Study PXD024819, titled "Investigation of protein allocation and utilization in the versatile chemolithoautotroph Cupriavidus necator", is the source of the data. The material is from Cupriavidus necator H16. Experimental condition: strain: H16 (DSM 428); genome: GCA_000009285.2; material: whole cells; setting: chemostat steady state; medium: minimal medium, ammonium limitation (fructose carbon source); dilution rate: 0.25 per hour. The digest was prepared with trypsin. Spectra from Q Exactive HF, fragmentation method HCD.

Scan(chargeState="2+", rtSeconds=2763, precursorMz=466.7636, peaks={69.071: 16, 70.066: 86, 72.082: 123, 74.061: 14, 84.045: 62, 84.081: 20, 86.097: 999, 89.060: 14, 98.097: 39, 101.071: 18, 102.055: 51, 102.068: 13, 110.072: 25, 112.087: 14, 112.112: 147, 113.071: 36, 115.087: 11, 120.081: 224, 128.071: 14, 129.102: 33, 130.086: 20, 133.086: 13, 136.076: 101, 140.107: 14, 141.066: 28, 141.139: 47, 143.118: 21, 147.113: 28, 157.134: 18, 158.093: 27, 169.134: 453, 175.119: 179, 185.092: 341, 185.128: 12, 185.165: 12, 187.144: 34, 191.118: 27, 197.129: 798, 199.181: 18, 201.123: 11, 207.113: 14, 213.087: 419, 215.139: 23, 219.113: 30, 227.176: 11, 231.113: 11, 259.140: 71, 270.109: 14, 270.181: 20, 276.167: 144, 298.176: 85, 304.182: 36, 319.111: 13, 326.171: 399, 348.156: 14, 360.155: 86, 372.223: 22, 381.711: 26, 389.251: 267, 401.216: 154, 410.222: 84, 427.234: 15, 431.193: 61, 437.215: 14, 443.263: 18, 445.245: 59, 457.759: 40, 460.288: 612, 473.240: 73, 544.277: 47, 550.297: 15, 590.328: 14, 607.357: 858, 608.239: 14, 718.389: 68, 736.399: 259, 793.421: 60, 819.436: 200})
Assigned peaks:
| m/z | ion |
|---|---|
| 175.119 | y1 |
| 276.167 | y2 |
| 389.251 | y3 |
| 460.288 | y4 |
| 607.357 | y5 |
| 304.182 | y5^2+ |
| 736.399 | y6 |
| 793.421 | y7 |
| 140.107 | b1 |
| 197.129 | b2 |
| 326.171 | b3 |
| 473.240 | b4 |
| 544.277 | b5 |
| 158.093 | y1-NH3 |
| 259.140 | y2-NH3 |
| 372.223 | y3-NH3 |
| 443.263 | y4-NH3 |
| 590.328 | y5-NH3 |
| 718.389 | y6-H2O |
| 112.112 | a1 |
| 169.134 | a2 |
| 298.176 | a3 |
| 445.245 | a4 |
| 457.759 | precursor-H2O^2+ |
| 157.134 | AI-CO internal |
| 185.128 | AI internal |
| 187.144 | IT-CO internal |
| 191.118 | FA-CO internal |
| 215.139 | IT internal |
| 219.113 | FA internal |
| 348.156 | EFA internal |
| 74.061 | imm. T |
| 84.045 | imm. E-H2O |
| 86.097 | imm. L/I |
| 102.055 | imm. E |
| 112.087 | imm. R-NH3 |
| 120.081 | imm. F |
Candidate: [Delta:H(2)C(2)]-LGEFAITR - 0.90
Calculated mass: 931.5127 Da | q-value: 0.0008 | Residues whose order the peaks leave open: none